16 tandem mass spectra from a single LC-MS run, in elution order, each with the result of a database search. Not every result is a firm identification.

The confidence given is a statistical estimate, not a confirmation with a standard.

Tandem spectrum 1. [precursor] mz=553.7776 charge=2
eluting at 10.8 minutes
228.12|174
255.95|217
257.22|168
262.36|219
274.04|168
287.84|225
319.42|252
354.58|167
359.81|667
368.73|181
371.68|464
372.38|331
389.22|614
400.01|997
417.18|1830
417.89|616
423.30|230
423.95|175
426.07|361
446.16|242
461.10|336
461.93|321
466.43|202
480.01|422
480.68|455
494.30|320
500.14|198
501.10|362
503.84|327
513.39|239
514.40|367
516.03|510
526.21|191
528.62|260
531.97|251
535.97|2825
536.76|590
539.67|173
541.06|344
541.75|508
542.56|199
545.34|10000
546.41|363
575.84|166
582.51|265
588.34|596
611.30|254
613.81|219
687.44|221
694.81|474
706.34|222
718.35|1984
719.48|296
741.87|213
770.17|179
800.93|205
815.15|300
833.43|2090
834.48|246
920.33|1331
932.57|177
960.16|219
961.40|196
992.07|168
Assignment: WSN[Deamidated]GDKVTAK
Probability: 0.99
Other possibilities: none in contention
Mods: deamidation on N3; Observed mass: 1105.541 Da
Fragment ions:
- y8, 833.43
- y7, 718.35
- y8(2+), 417.18
- y9, 920.33
- b3, 389.22
- y7 iso1, 719.48
- y8 iso1, 834.48
- b4, 446.16
- b2-H2O, 255.95

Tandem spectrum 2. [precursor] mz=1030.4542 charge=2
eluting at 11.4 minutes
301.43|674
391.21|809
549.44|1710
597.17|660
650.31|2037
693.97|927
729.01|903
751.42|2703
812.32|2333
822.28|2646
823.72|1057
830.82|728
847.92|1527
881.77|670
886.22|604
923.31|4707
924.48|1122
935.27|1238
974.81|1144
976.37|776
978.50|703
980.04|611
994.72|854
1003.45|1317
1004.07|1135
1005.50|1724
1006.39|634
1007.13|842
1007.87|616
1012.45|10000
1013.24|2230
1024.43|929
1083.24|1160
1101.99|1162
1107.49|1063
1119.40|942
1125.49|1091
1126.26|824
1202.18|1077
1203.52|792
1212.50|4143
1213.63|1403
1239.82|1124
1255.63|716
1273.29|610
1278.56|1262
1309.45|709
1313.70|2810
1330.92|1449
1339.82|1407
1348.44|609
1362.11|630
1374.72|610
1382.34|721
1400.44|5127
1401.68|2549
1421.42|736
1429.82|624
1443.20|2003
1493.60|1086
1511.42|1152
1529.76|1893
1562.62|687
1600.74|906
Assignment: TDDQAESTSTTTATTSATS[Formyl]R
Probability: 0.60
Other possibilities: TDDQAESTSTTTATTSAT[Formyl]SR 0.15; TDDQAESTSTTTATTS[Formyl]ATSR 0.15
Observed mass: 2058.894 Da
Fragment ions (top candidate):
- y14, 1400.44
- y9, 923.31
- y12, 1212.50
- y13, 1313.70
- y7, 751.42
- y8, 822.28
- y6, 650.31
- y15, 1529.76
- y12 iso1, 1213.63
- b9, 935.27
- b15, 1511.42
- y9 iso1, 924.48
- y11, 1125.49
- b15-H2O, 1493.60
- y11-H2O, 1107.49
- b11-H2O, 1119.40
- y10, 1024.43
- y16, 1600.74
- b7-H2O, 729.01
- y3, 391.21
- b13, 1309.45
- y19(2+), 980.04

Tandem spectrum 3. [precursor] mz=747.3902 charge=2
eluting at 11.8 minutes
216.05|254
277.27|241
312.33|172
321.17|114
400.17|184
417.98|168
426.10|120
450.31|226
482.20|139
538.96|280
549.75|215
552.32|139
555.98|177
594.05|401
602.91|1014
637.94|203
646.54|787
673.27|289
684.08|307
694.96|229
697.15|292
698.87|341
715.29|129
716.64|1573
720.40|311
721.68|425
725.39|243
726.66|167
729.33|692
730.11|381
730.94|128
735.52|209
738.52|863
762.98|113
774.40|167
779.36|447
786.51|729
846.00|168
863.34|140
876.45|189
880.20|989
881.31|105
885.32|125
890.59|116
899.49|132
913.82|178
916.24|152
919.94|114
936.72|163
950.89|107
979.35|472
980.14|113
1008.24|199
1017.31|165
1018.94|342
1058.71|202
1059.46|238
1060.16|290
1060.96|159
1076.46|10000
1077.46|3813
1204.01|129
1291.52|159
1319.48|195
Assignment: TTSKPVTNSQGAFR
Probability: 0.99
Other possibilities: none in contention
Mods: none; Observed mass: 1492.766 Da; Specificity: one end was not made by the enzyme
Fragment ions:
- y10, 1076.46
- y10 iso1, 1077.46
- y11(2+), 602.91
- y8, 880.20
- precursor-H2O(2+), 738.52
- y12(2+), 646.54
- y9, 979.35
- y7, 779.36
- y10(2+), 538.96
- y10-NH3, 1059.46
- y4, 450.31
- y8 iso1, 881.31

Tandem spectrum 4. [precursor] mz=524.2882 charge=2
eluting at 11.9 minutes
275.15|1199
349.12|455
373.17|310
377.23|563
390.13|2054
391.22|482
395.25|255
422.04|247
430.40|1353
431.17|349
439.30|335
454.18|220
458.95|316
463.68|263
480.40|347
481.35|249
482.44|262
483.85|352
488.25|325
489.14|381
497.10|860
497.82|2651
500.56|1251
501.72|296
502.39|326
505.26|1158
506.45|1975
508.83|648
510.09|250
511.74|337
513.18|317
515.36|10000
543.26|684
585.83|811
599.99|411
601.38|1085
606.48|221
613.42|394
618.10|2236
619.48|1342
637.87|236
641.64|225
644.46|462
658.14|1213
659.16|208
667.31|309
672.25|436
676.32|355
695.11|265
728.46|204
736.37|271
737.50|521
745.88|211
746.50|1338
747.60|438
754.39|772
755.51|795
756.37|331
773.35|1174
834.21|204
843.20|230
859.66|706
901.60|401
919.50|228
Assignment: STIKIDN[Deamidated]GAK
Probability: 0.99
Other possibilities: none in contention
Mods: deamidation on N7; Observed mass: 1046.562 Da
Fragment ions:
- precursor-H2O(2+), 515.36
- y6, 618.10
- y4, 390.13
- b4 or y8(2+), 430.40
- y7, 746.50
- b6, 658.14
- y3, 275.15
- b7, 773.35
- y5, 505.26
- y6-NH3, 601.38
- b5, 543.26
- y4 iso1, 391.22
- y7 iso1, 747.60
- y4-NH3, 373.17
- b6 iso1, 659.16
- y7-H2O, 728.46

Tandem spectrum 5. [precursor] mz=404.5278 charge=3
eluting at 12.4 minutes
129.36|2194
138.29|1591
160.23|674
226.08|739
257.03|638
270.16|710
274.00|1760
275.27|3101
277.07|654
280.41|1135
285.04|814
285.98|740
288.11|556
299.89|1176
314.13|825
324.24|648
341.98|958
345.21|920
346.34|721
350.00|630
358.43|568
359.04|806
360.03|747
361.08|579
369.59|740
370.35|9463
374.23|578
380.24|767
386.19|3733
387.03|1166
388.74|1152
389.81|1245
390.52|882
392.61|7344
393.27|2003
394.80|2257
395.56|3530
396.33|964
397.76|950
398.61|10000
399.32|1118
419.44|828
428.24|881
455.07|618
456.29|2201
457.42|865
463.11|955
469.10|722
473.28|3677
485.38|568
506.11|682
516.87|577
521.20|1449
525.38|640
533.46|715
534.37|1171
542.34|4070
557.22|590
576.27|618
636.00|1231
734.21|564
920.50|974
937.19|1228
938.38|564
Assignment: KNN[Deamidated]DYWDKK
Probability: 0.85
Other possibilities: KN[Deamidated]NDYWDKK 0.10
Mods: deamidation on N3; Observed mass: 1210.562 Da
Fragment ions (top candidate):
- precursor-H2O(3+), 398.61
- y5(2+), 370.35
- y8(2+), 542.34
- b4, 473.28
- y2, 275.27
- y2(2+), 138.29
- b5, 636.00
- b7, 937.19
- b7(2+), 469.10
- y2-H2O, 257.03
- b4-H2O, 455.07
- y4, 576.27
- y7(2+), 485.38
- b7 iso1, 938.38

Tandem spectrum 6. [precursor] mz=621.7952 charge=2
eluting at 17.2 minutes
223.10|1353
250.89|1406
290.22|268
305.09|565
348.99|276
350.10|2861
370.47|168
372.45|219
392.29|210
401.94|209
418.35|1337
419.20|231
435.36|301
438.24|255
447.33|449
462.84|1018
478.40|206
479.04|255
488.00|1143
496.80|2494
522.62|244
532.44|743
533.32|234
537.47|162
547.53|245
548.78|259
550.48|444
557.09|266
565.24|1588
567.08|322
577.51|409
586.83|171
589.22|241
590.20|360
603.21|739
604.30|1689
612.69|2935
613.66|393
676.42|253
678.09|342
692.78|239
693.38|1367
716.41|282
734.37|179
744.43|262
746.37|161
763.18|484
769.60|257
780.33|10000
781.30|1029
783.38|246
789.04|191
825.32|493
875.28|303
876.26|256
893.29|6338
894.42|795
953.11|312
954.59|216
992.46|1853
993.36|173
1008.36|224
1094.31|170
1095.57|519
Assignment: SYVLSQM[Oxidation]QS[Formyl]R
Probability: 0.90
Other possibilities: none in contention
Mods: oxidation on M7 and formylation on S9; Observed mass: 1241.576 Da
Fragment ions:
- y6, 780.33
- y7, 893.29
- precursor-H2O(2+), 612.69
- b3, 350.10
- y8(2+), 496.80
- y8, 992.46
- y4, 565.24
- b2, 250.89
- y5, 693.38
- a2, 223.10
- y3, 418.35
- y8-H2O(2+), 488.00
- y6 iso1, 781.30
- y7 iso1, 894.42
- b7, 825.32
- y6-NH3, 763.18
- y7(2+), 447.33
- a4, 435.36
- y2, 290.22
- y3 iso1, 419.20
- y8 iso1, 993.36

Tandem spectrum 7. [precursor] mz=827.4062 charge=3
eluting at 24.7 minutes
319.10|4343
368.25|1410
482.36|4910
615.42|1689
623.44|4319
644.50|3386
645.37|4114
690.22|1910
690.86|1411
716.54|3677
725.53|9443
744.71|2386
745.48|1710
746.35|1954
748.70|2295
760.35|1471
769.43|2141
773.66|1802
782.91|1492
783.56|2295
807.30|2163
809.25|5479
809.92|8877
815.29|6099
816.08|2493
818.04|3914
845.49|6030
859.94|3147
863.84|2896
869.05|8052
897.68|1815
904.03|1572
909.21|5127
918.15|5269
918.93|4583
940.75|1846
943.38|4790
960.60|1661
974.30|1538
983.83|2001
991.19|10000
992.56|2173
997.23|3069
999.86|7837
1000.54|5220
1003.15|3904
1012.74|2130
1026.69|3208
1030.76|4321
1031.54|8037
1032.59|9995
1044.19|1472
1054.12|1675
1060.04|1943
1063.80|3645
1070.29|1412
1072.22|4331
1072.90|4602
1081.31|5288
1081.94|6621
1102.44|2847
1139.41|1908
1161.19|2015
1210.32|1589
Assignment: SAASKTAQVVGTYNAGETVYYN[Deamidated]GK
Probability: 0.90
Other possibilities: none in contention
Mods: deamidation on N22; Observed mass: 2479.197 Da
Fragment ions:
- b15(2+), 725.53
- y9, 1031.54
- b20(2+), 999.86
- b21(2+), 1081.94
- y7, 845.49
- y4, 482.36
- y3, 319.10
- y5, 645.37
- y10, 1102.44
- y14(2+), 769.43
- b14(2+) or y12(2+), 690.22
- b22(2+), 1139.41
- y8, 974.30

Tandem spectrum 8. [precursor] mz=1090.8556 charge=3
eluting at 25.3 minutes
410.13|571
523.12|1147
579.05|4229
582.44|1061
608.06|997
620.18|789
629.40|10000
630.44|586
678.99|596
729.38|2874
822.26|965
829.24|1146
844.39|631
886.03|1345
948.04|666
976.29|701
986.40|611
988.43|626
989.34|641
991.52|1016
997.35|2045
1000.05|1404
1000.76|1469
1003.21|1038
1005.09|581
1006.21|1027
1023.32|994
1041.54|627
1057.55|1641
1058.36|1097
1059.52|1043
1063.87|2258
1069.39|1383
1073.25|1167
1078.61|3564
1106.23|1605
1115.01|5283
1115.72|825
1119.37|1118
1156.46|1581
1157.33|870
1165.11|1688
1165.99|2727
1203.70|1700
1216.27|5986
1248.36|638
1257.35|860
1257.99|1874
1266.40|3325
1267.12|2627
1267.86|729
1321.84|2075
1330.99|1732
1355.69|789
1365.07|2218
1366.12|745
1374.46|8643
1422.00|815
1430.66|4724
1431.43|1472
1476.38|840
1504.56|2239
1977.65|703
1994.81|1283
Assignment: YVM[Oxidation]ISQTTTNDNNNQ[Deamidated]ATVTPASGSYKFTAK at M+1
Probability: 0.30
Other possibilities: YVM[Oxidation]ISQ[Deamidated]TTTN[Deamidated]DNNNQATVTPASGSYKFTAK 0.15; YVM[Oxidation]ISQ[Deamidated]TTTNDNNNQATVTPASGSYKFTAK at M+1 0.10; YVM[Oxidation]ISQTTTNDN[Deamidated]N[Deamidated]NQATVTPASGSYKFTAK 0.05
Observed mass: 3269.545 Da (M+1 peak)
Fragment ions (top candidate):
- y18(3+) or y12(2+), 629.40
- y26(2+), 1374.46
- y23(2+), 1216.27
- y21(2+), 1115.01
- y27(2+), 1430.66
- y11(2+), 579.05
- y24(2+), 1266.40
- y14(2+), 729.38
- y22(2+), 1165.99
- y28(2+), 1504.56
- y25-H2O(2+), 1321.84
- y25(2+), 1330.99
- b19(2+), 1057.55
- b20(2+) or y21-H2O(2+), 1106.23
- y11, 1156.46
- y19(2+), 1000.76
- b18-H2O, 1994.81
- b4, 523.12
- y16(2+), 829.24
- y28(3+), 1003.21
- y19-H2O(2+), 991.52
- b7-NH3, 822.26
- y11 iso1, 1157.33
- b27(2+), 1476.38
- y7, 844.39
- y9, 988.43
- y13(2+), 678.99
- b3, 410.13

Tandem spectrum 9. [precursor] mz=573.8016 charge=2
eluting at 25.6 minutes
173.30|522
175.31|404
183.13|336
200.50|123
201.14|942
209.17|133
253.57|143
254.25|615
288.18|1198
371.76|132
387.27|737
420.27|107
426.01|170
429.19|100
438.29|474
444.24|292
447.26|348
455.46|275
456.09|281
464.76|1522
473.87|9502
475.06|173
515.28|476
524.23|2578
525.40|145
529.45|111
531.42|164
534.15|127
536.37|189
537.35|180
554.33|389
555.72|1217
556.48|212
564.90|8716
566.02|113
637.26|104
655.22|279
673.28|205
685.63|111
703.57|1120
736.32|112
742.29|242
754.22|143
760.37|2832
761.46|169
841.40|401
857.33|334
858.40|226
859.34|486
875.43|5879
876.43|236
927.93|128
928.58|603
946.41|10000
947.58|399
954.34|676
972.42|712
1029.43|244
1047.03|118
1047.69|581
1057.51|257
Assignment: VTAN[Deamidated]GQTWLR
Probability: 0.99
Other possibilities: none in contention
Mods: deamidation on N4; Observed mass: 1145.589 Da
Fragment ions:
- y8, 946.41
- y8(2+), 473.87
- precursor-H2O(2+), 564.90
- y7, 875.43
- y6, 760.37
- y9(2+), 524.23
- y8-H2O(2+), 464.76
- y2, 288.18
- y5, 703.57
- b2, 201.14
- b4, 387.27
- b9, 972.42
- b3-H2O, 254.25
- y8-H2O, 928.58
- b8, 859.34
- y9-H2O(2+), 515.28
- y7(2+), 438.29
- b8-H2O, 841.40
- y8 iso1, 947.58
- b6-H2O, 554.33
- b2-H2O, 183.13
- y7-H2O, 857.33
- b5, 444.24
- b7-H2O, 655.22
- y9-H2O, 1029.43
- y6-H2O, 742.29
- y7 iso1, 876.43
- b7, 673.28
- y6 iso1, 761.46

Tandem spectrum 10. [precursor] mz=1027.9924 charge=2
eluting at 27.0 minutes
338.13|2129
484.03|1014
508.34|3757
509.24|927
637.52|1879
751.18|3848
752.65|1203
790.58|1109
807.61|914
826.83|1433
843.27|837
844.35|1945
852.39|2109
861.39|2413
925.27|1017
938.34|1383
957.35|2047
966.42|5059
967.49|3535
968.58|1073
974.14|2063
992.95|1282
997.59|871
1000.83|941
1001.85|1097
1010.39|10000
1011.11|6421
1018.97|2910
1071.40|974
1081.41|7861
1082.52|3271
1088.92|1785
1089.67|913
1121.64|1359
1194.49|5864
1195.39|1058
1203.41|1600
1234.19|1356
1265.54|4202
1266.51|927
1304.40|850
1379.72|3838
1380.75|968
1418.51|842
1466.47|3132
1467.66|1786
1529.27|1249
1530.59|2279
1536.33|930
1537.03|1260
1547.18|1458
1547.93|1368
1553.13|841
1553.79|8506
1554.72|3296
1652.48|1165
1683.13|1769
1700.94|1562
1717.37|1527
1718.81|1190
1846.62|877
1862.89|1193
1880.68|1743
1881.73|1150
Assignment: STDVVSSNALN[Deamidated]NTNEGLYR
Probability: 0.70
Other possibilities: STDVVSSNALNN[Deamidated]TNEGLYR 0.30
Observed mass: 2053.970 Da
Fragment ions (top candidate):
- y14, 1553.79
- y9, 1081.41
- y10, 1194.49
- y8, 966.42
- y11, 1265.54
- y6, 751.18
- y12, 1379.72
- y4, 508.34
- y8 iso1, 967.49
- y14 iso1, 1554.72
- y9 iso1, 1082.52
- y13, 1466.47
- precursor-H2O(2+), 1018.97
- b9, 861.39
- b15-NH3, 1530.59
- y2, 338.13
- y7, 852.39
- b10-NH3, 957.35
- b9-NH3, 844.35
- y5, 637.52
- y13 iso1, 1467.66
- b18, 1880.68
- b12, 1203.41
- y15(2+), 826.83
- b18-H2O, 1862.89
- b18 iso1, 1881.73
- y10 iso1, 1195.39
- b5-H2O, 484.03
- b11-H2O, 1071.40
- y12 iso1, 1380.75
- y4 iso1, 509.24
- y11 iso1, 1266.51
- b13, 1304.40
- b14, 1418.51
- b9-H2O, 843.27

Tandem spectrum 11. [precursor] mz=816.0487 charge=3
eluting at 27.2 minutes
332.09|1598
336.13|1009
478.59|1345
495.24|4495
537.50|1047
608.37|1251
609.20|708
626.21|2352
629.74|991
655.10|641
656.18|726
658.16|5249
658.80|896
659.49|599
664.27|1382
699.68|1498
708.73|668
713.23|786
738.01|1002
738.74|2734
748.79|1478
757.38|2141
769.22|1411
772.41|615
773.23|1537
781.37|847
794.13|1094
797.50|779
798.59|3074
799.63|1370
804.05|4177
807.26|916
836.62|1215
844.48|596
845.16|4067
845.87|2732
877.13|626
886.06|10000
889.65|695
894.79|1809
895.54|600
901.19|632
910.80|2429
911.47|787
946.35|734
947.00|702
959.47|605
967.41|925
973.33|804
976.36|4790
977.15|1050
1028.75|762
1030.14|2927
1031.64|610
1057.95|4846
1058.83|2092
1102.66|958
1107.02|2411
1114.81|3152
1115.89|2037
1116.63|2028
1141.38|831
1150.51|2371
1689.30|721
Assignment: NTPAGNAPS[Formyl]VGTYSAGDTVYYNAK
Probability: 0.35
Other possibilities: NTPAGNAPSVGT[Formyl]YSAGDTVYYNAK 0.35; NTPAGNAPSVGTYS[Formyl]AGDTVYYNAK 0.10
Observed mass: 2445.124 Da
Fragment ions (top candidate):
- b19-H2O(2+), 886.06
- y5, 658.16
- b21(2+), 1057.95
- b20(2+), 976.36
- y4, 495.24
- b18(2+), 845.16
- b22(2+), 1114.81
- y17(2+), 910.80
- y22-H2O(2+), 1107.02
- b23(2+), 1150.51
- b7, 626.21
- y6, 757.38
- b19(2+), 894.79
- y3, 332.09
- b15-H2O(2+), 699.68
- b14-H2O(2+), 664.27
- b13(2+), 629.74
- b20-H2O(2+), 967.41
- b23-H2O(2+), 1141.38
- y8, 973.33
- y18(2+), 946.35
- b15(2+), 708.73

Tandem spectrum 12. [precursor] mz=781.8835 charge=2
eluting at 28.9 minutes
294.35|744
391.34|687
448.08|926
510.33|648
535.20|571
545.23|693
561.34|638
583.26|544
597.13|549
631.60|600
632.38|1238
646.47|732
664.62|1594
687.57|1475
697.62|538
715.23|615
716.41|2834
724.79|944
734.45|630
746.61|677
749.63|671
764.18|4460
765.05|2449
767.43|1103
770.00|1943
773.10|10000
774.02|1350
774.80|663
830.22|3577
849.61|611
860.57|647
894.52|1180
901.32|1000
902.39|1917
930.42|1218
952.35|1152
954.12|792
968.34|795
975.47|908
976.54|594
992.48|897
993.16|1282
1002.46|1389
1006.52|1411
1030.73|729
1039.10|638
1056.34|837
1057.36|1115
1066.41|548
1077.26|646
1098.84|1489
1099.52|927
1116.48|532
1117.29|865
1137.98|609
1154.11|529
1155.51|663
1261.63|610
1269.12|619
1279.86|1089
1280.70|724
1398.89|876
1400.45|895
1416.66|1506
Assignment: GIIYNTAGSN[Deamidated]YNFK
Probability: 0.90
Other possibilities: none in contention
Mods: deamidation on N10; Observed mass: 1561.752 Da
Fragment ions:
- precursor-H2O(2+), 773.10
- y7, 830.22
- b7-NH3, 716.41
- b13, 1416.66
- y9, 1002.46
- y8, 901.32
- y10-NH3, 1099.52
- b10-NH3, 975.47
- b10, 992.48
- y2, 294.35
- b11, 1155.51
- b9-NH3, 860.57
- b5, 561.34
- b7-H2O, 715.23
- y11-H2O, 1261.63
- b10-NH3 iso1, 976.54
- y10, 1116.48

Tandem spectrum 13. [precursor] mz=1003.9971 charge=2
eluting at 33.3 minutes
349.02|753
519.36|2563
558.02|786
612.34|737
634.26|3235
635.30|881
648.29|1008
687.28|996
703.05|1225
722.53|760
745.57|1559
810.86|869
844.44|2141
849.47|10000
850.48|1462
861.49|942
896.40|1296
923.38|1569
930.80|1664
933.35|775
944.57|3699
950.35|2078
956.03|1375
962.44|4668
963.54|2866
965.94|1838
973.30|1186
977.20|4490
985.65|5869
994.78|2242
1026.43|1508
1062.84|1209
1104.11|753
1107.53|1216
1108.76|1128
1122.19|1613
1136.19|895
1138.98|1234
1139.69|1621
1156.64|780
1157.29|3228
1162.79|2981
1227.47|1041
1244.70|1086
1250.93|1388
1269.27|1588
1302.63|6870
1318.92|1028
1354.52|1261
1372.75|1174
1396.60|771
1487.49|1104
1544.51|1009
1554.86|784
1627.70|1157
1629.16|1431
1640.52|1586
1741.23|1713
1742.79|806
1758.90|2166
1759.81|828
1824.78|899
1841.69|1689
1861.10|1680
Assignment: SQYGSSFSTVLSQN[Deamidated]GLTTK at M+1
Probability: 0.90
Other possibilities: none in contention
Mods: deamidation on N14; Observed mass: 2005.980 Da (M+1 peak)
Fragment ions:
- y8, 849.47
- y9, 962.44
- y6, 634.26
- b11, 1157.29
- y11, 1162.79
- y9 iso1, 963.54
- y5, 519.36
- precursor-H2O(2+), 994.78
- b17, 1758.90
- b8, 844.44
- b11-H2O, 1139.69
- b10-H2O, 1026.43
- y8 iso1, 850.48
- b13-H2O, 1354.52
- b13, 1372.75
- y16, 1627.70
- b14, 1487.49
- b12, 1244.70
- b12-NH3, 1227.47
- b15, 1544.51
- y6 iso1, 635.30
- b17 iso1, 1759.81
- y13, 1396.60
- y3, 349.02

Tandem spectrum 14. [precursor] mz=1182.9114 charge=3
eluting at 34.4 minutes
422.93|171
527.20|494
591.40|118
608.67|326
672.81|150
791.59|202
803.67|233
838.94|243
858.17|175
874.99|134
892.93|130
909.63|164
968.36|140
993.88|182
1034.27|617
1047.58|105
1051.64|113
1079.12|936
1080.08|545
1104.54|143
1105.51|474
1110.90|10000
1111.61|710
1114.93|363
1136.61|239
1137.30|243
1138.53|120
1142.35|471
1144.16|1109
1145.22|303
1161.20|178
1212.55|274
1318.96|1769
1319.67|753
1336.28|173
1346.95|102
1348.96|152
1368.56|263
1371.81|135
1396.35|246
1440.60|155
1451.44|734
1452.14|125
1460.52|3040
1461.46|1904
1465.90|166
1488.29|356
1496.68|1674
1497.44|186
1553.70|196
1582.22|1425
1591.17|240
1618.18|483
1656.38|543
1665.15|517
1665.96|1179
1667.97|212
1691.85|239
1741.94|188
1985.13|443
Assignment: NTPAGNAPSVGTYSAGDTVYYN[Deamidated]AKVTAN[Deamidated]GQTWLR
Probability: 0.45
Other possibilities: NTPAGNAPSVGTYSAGDTVYYNAKVTAN[Deamidated]GQ[Deamidated]TWLR 0.15; NTPAGNAPSVGTYSAGDTVYYNAKVTAN[Deamidated]GQTWLR at M+1 0.15
Observed mass: 3545.712 Da
Fragment ions (top candidate):
- y32(3+), 1110.90
- y13, 1460.52
- y28(2+), 1496.68
- y30(2+), 1582.22
- y32(2+), 1665.96
- y31(3+), 1079.12
- y24(2+), 1319.67
- a6, 527.20
- y31(2+), 1618.18
- b13-H2O, 1212.55
- b23(2+), 1137.30

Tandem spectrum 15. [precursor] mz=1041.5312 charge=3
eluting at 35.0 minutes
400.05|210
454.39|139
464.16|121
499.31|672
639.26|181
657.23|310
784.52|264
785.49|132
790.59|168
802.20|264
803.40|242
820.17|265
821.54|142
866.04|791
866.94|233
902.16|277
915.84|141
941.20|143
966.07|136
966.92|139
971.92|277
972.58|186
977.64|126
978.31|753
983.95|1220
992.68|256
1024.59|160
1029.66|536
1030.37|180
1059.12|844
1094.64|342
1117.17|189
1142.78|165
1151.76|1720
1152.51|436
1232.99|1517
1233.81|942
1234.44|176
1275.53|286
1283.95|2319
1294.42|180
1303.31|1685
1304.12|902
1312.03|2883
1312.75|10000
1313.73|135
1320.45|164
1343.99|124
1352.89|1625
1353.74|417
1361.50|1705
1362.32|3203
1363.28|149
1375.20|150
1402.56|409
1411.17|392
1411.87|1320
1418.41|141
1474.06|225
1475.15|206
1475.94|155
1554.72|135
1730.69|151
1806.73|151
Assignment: TAQVVGTYNAGETVYYNGKITTGGTTWLR at M+1
Probability: 0.90
Other possibilities: none in contention
Mods: none; Observed mass: 3121.572 Da (M+1 peak)
Fragment ions:
- y24(2+), 1312.03
- y23(2+), 1283.95
- y21(2+), 1151.76
- y25(2+), 1361.50
- y24-H2O(2+), 1303.31
- y25-H2O(2+), 1352.89
- y22(2+), 1232.99
- y27(3+), 983.95
- y19(2+), 1059.12
- y15(2+), 866.04
- b5, 499.31
- y26(2+), 1411.17
- y20(2+), 1094.64
- b7, 657.23
- b13-NH3, 1275.53
- y14(2+), 784.52
- y9, 992.68
- b28(2+), 1474.06
- b4, 400.05
- b15, 1554.72

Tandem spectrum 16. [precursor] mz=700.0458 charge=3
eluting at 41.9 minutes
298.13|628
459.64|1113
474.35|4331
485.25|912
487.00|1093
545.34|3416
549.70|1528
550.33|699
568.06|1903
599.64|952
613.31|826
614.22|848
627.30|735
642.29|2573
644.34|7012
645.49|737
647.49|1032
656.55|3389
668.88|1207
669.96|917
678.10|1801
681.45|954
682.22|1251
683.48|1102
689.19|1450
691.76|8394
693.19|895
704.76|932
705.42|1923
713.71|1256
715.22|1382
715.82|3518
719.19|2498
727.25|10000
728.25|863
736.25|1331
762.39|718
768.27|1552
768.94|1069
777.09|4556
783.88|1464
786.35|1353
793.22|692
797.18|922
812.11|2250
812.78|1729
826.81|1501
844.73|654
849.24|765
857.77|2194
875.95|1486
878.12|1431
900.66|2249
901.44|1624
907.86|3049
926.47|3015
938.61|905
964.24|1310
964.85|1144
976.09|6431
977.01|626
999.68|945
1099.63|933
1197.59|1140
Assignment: VALVEDERDAVNAAVAEVVK at M+1
Probability: 0.99
Other possibilities: none in contention
Mods: none; Observed mass: 2097.116 Da (M+1 peak)
Fragment ions:
- b13(2+), 691.76
- y6, 644.34
- b19(2+), 976.09
- b15(2+), 777.09
- y4, 474.35
- y7, 715.82
- y5, 545.34
- b12(2+), 656.55
- y17(2+), 907.86
- b18(2+), 926.47
- y9, 900.66
- b16(2+), 812.78
- b10(2+), 549.70
- y8, 786.35
- y14(2+), 736.25
- y18(2+), 964.24
- b11, 1197.59
- b12-H2O(2+), 647.49
- y10 or y19(2+), 999.68
- y16-H2O(2+), 849.24
- y6 iso1, 645.49
- b6, 627.30
- y15(2+), 793.22

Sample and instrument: Species: Lactiplantibacillus plantarum WCFS1. The sample: strain: WCFS1; material: culture supernatant proteins; medium: chemically defined medium; extract: TCA precipitation, SDS-PAGE gel slices; genotype: lgt deletion mutant; fraction: gel slice 2. The digest was prepared with trypsin. Mass spectrometer LTQ Orbitrap, fragmentation CID. Fragments were measured at unit resolution, so match them within 0.5 m/z.